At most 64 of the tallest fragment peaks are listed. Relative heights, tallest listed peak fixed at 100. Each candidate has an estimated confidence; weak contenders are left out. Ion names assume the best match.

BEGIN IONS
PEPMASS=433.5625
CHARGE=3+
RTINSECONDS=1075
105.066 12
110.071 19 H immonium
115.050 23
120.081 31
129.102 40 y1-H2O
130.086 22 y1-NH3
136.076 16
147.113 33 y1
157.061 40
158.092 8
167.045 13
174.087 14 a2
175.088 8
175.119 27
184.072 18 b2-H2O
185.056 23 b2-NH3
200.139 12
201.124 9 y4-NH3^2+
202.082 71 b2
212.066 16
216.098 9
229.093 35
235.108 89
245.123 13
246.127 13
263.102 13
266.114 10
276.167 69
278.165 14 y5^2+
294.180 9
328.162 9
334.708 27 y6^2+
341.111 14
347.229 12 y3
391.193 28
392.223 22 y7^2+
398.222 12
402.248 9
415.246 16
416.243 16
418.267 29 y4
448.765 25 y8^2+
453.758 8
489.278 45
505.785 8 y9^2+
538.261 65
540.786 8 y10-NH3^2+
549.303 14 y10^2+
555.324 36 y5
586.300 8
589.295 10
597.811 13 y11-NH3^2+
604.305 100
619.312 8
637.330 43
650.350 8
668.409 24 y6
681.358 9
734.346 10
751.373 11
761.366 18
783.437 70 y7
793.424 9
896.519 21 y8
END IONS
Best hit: SNSNIDLHASLK
P(correct): 99%
Next best: none close
Mods: none; Theoretical neutral mass: 1297.6626 Da; Error: +2.3 ppm; Intensity explained: 38%; Bond coverage: 9 of 11; Neutral mass: 1297.666 Da; Stretches of unproven order: S1-N2, S10-L11

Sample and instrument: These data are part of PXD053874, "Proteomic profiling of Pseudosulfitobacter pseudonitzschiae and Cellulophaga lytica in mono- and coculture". Organisms in this study: Cellulophaga lytica and Pseudosulfitobacter pseudonitzschiae. Sample conditions: material: cells from agar colonies; medium: RMAR agar (1.2% agar). Proteolytic enzyme: trypsin. MS/MS on Orbitrap Exploris 480, fragmentation by HCD.